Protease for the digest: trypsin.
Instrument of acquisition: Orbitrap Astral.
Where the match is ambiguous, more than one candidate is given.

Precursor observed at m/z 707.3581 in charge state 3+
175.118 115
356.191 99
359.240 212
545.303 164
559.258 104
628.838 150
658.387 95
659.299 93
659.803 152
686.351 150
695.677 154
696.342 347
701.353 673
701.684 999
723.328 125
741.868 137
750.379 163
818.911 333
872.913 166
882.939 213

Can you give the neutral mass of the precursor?
2119.052 Da, found by subtracting 1.00728 from the m/z and multiplying the difference by 3.

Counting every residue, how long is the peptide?
It has 18 residues.

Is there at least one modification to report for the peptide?
No.

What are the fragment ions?
y1+ at 175.118 | b3+ at 356.191 | y3+ at 359.240 | y5+ at 545.303 | b9-H2O++ at 559.258 | y11++ at 628.838 | y6+ at 658.387 | b11-NH3++ at 659.299 | y12++ at 686.351 | prec-H2O+++ at 701.353 | prec-NH3+++ at 701.684 | b12-NH3++ at 723.328 | y13-NH3++ at 741.868 | y13++ at 750.379 | y14++ at 818.911 | y15++ at 882.939

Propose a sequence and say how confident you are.
- QNLQHQDRDAQQIADIAR [99%]

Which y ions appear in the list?
y1, y3, y5, y6, y11, y12, y13, y14 and y15.

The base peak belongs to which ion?
mz=701.684; ion=prec-NH3+++; description=the whole peptide after loss of ammonia